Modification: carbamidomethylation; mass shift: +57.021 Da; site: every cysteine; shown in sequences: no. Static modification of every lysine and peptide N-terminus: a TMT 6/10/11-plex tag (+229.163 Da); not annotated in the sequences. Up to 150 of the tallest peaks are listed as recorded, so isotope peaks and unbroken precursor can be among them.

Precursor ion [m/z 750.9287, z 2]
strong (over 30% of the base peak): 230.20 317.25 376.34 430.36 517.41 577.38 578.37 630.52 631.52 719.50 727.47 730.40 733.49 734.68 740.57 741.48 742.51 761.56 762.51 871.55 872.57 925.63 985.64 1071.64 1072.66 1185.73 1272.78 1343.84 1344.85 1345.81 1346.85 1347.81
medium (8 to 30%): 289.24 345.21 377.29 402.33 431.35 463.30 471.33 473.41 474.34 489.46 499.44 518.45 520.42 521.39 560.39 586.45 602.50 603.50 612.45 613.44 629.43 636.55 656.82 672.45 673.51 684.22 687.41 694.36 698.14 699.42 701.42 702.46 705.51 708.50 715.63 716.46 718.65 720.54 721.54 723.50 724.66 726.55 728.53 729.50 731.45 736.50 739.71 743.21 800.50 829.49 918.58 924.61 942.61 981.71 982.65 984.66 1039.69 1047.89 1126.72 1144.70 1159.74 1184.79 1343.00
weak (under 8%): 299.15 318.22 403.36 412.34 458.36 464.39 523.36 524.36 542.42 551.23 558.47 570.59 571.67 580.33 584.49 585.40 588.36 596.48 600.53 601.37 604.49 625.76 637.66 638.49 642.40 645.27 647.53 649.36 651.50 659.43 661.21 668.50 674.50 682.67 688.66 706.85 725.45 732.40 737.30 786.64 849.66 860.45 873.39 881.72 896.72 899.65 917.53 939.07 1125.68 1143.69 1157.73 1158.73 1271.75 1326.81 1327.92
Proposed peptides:
- SISLMYGGSK (high, 99%)
Molecular formula: C61[13C]8H115N13[15N]2O19S | Monoisotopic mass: 1499.8423 Da | Matched intensity: 27% | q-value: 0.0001 | Taxon: Homo sapiens | Measured neutral mass: 1499.843 Da | Residues whose order the peaks leave open: none
Interpreted peaks: 376.34 = y1, 463.30 = y2, 520.42 = y3, 577.38 = y4, 740.57 = y5, 871.55 = y6, 984.66 = y7, 1071.64 = y8, 1184.79 = y9, 317.25 = b1, 430.36 = b2, 517.41 = b3, 630.52 = b4, 761.56 = b5, 924.61 = b6, 981.71 = b7, 1125.68 = b9, 560.39 = y4-NH3, 723.50 = y5-NH3, 412.34 = b2-H2O, 499.44 = b3-H2O, 612.45 = b4-H2O, 289.24 = a1, 402.33 = a2, 489.46 = a3, 602.50 = a4, 377.29 = y1+i, 431.35 = b2+i, 518.45 = b3+i, 521.39 = y3+i

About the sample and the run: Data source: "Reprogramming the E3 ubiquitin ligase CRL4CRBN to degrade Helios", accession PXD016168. The biological source of the sample is Homo sapiens. Experimental condition: run type: fraction series; strain: Jurkat; material: cells; health: T-cell acute lymphoblastic leukemia cell line; time: 4 hours; tmt channels: vehicle (DMSO) x3, ALV1 1 µM, ALV2 1 µM; fraction: 17. Digested with trypsin. Fragmentation: CID; instrument: Orbitrap Fusion Lumos. Expect fragment mass errors of up to 0.5 m/z.